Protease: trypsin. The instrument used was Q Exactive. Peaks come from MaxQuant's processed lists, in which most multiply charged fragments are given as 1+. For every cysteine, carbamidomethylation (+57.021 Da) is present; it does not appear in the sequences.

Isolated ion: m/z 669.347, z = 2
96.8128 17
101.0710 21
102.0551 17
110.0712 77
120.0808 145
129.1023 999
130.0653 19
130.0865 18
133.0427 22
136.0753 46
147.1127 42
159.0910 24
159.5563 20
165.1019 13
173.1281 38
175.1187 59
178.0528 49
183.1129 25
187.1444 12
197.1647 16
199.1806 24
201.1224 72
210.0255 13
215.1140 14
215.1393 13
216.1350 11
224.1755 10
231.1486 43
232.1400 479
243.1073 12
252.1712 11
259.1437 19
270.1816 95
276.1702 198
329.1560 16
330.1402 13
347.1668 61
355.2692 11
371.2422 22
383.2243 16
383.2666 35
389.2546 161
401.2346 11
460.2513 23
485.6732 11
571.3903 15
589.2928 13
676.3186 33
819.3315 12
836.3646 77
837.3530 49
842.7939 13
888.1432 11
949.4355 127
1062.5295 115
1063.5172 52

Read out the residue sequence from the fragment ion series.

The precursor, m/z 669.347 with charge state 2+, has neutral mass 1336.679 Da.

We read the y series from the C-terminus, starting from water plus a proton (19.018):
y1 175.1187: +156.1009 = R
y2 232.1400: +57.0213 = G
y3 347.1668: +115.0268 = maybe D
y4 460.2513: +113.0845 = L/I
y5 589.2928: +129.0415 = E
y6 676.3186: +87.0258 = S
y8 949.4355: +273.1169 = a gap that could be C(+57.02) + L/I, or S + W
y9 1062.5295: +113.0940 = L/I
Subtract the last y ion from the whole peptide (MH+): 275.16 = a gap that could be F + K

The b series goes from the N-terminus, and its starting value is a proton (1.007):
b2 276.1702: +275.1629 = a gap that could be F + K
b3 389.2546: +113.0844 = L/I

That gives {275.1629}L{273.1169}SEL{115.0268}GR; these steps do not settle the rest. Each L may be isoleucine.

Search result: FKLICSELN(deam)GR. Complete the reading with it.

275.1629: FK, 275.163 by calculation
273.1169: IC(cam), 273.115 by calculation
115.0268: N(deam), 115.027 by calculation
Peptide mass: 1336.681 Da (calculated).

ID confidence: 99%
Identified fragments:
232.14 y2
276.17 b2
389.25 b3
120.08 immonium F
949.44 y8
1062.53 y9
347.17 y3
175.12 y1
676.32 y6
460.25 y4
133.04 immonium C(cam)
371.24 b3-H2O
259.14 b2-NH3
102.06 immonium E
329.16 y3-H2O
215.11 y2-NH3
589.29 y5
330.14 y3-NH3
819.33 y7-NH3
355.27 internal-KLI